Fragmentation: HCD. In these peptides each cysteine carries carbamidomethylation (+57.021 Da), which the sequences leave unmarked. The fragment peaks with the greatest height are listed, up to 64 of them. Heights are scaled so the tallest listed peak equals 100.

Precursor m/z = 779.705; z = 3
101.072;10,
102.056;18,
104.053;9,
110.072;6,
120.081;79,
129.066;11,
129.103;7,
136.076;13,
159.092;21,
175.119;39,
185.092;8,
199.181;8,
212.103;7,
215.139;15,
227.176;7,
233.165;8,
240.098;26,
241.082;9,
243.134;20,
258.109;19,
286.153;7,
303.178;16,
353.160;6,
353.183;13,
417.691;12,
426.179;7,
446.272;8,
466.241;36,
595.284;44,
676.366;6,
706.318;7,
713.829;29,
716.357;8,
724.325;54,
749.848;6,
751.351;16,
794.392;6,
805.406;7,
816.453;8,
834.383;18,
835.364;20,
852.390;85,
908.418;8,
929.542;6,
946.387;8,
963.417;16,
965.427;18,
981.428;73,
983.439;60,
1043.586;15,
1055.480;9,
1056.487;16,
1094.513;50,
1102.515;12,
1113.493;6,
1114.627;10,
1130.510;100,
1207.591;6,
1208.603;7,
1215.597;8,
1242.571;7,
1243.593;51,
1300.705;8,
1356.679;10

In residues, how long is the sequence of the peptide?
It contains 18 residues.

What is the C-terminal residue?
Arginine, R.

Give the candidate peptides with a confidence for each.
(pyro)-QQLFNHTMFILEQEEYQR
Match probability: 0.99

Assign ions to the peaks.
101.07 imm(Q), 102.06 imm(E), 104.05 imm(M), 110.07 imm(H), 120.08 imm(F), 136.08 imm(Y), 175.12 y1, 199.18 int IL-28, 212.10 a2, 215.14 int LE-28, 227.18 int IL, 240.10 b2, 243.13 int LE, 258.11 int EQ, 286.15 y2-17, 303.18 y2, 353.18 b3, 466.24 y3, 595.28 y4, 706.32 y5-18, 724.33 y5, 751.35 b6, 834.38 b7-18, 963.42 y7-18, 965.43 b8-18, 981.43 y7, 983.44 b8, 1094.51 y8, 1102.52 a9, 1113.49 b9-17, 1130.51 b9, 1207.59 y9, 1208.60 y9 13C, 1215.60 a10, 1243.59 b10, 1356.68 b11

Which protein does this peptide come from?
Myosin-10 (MYH10, P35580), residues 484 to 501; it is shared, with other genes numbering 2.

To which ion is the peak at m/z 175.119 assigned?
m/z 175.119, ion y1, the last residue (R), charge 1+.

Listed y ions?
y1, y2, y3, y4, y5, y7, y8 and y9.

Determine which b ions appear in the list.
b2, b3, b6, b8, b9, b10 and b11.